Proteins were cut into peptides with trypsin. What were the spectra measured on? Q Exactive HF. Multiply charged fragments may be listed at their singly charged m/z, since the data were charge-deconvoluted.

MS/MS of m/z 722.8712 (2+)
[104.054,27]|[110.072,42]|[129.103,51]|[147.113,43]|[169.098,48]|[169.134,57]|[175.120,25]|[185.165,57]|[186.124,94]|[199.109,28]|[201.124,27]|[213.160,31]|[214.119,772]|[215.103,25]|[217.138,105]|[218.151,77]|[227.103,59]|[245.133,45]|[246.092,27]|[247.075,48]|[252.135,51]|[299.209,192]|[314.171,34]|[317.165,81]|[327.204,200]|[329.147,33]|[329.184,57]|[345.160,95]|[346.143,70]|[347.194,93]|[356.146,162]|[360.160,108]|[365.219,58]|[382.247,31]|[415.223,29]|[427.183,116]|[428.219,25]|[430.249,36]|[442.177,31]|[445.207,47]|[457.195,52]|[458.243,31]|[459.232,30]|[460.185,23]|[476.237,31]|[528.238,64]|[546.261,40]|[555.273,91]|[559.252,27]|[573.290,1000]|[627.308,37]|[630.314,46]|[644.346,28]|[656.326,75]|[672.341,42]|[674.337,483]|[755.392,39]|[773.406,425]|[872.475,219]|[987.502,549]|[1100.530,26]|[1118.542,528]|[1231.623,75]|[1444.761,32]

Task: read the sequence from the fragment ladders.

The precursor is at m/z 722.8712, its charge is 2+, and its neutral mass is 1443.728 Da.

y series, C-terminal residue first, counted from water plus a proton (19.018):
y1 147.113: +128.095 = K
y2 218.151: +71.038 = A
y3 347.194: +129.043 = E
y4 476.237: +129.043 = E
y5 573.290: +97.053 = P
y6 674.337: +101.047 = T
y7 773.406: +99.069 = V
y8 872.475: +99.069 = V
y9 987.502: +115.027 = D
y10 1118.542: +131.040 = M
y11 1231.623: +113.081 = L/I
From: last y ion; to: whole peptide (MH+); difference: 213.11 = a gap that fits G + R, or N + V (order open)

With a proton (1.007) as the starting point, the b ladder from the N-terminus reads:
b ion 214.119: +213.112 = a gap that fits G + R, or N + V (order open)
b ion 327.204: +113.085 = L/I
b ion 458.243: +131.039 = M
b ion 672.341: +214.098 = a gap that fits D + V (order open)

Partial sequence: [213.112 Da]LMDVVTPEEAK. Read L as L or I.

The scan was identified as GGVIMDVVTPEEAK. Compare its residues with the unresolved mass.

Gap 213.112 -> GGV (213.111)
Peptide mass: 1443.728 Da (calculated).

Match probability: 99%
Peak identities: y5 at 573.290, b3 at 214.119, y9 at 987.502, y10 at 1118.542, y6 at 674.337, y7 at 773.406, y8 at 872.475, b4 at 327.204, a4 at 299.209, PEE internal at 356.146, PEEA internal at 427.183, IMD internal at 360.160, IM-CO internal at 217.138, a3 at 186.124, y3 at 347.194, y5-H2O at 555.273, y2 at 218.151, y11 at 1231.623, y6-H2O at 656.326, MDV internal at 346.143, PE internal at 227.103, y3-H2O at 329.184, VI-CO internal at 185.165, TPEE internal at 457.195, y1-H2O at 129.103, MD internal at 247.075, IM internal at 245.133, y1 at 147.113, b7 at 672.341, y7-H2O at 755.392, a5 at 430.249, DVV internal at 314.171, y4 at 476.237, b5 at 458.243, VI internal at 213.160, VIMD internal at 459.232, DVVT internal at 415.223, a7 at 644.346, TP internal at 199.109, Imm-M at 104.054, y2-NH3 at 201.124, y10-H2O at 1100.530, DV internal at 215.103